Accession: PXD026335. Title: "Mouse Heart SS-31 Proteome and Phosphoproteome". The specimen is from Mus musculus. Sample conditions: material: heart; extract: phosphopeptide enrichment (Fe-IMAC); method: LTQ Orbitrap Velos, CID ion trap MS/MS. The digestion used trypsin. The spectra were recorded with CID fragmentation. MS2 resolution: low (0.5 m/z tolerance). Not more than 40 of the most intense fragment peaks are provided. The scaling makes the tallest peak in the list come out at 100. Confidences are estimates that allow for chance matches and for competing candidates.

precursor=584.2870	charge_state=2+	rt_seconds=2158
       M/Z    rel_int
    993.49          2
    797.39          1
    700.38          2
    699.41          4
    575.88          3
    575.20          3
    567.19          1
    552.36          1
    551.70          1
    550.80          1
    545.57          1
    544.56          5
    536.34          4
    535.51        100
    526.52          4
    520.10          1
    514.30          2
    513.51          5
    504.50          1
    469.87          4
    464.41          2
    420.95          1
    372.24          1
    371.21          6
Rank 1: AASPFRS(ph)PVR, probability 0.98
Molecular formula: C48H79N16O16P
Precursor error: -0.3 ppm
Explained intensity: 80%
Bond coverage: 3 of 9
Protein: BAG family molecular chaperone regulator 3 (Bag3, Q9JLV1)
Species: Mus musculus
Order not fixed by the main ion series: P4-S7, P8-R10
What each peak is:
- 371.21: y3
- 372.24: y3 isotope
- 469.87: y7++
- 513.51: y8++
- 535.51: precursor-H3PO4++
- 575.20: precursor-H2O++
- 699.41: b7-H3PO4
- 700.38: b7-H3PO4 isotope